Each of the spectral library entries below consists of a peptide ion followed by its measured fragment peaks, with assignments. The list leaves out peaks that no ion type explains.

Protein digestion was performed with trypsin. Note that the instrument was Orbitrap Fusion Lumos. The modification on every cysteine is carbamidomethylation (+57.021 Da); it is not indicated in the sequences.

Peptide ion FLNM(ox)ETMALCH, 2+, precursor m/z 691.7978
110.07 44 imm. H
120.08 100 imm. F
133.04 11 imm. C(cam)
156.08 77 y1
233.16 90 a2
261.16 41 b2
262.09 27 internal-NM(ox)
298.10 25 y2-H2O
316.11 63 y2
375.20 17 b3
391.13 10 internal-NM(ox)E
429.19 31 y3
500.23 55 y4
561.73 8 y9^2+
631.27 28 y5
732.31 46 y6
843.35 13 y7-H2O
861.36 31 y7
944.40 9 y8-CH4SO
1008.40 12 y8
1058.44 25 y9-CH4SO
1122.43 20 y9
Match confidence: 99%

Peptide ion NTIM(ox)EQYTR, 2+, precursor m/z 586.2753
101.07 6 imm. Q
112.09 5 imm. R-NH3
136.07 3 imm. Y
158.09 6 y1-NH3
175.12 34 y1
188.10 27 a2
198.09 22 b2-H2O
216.10 32 b2
259.14 5 y2-NH3
276.16 6 y2
311.17 12 b3-H2O
329.18 12 b3
439.23 15 y3
459.19 6 b4-NH3
478.72 6 y7^2+
567.28 19 y4
696.33 66 y5
779.37 100 y6-CH4SO
843.36 87 y6
892.45 50 y7-CH4SO
956.44 32 y7
Match confidence: 99%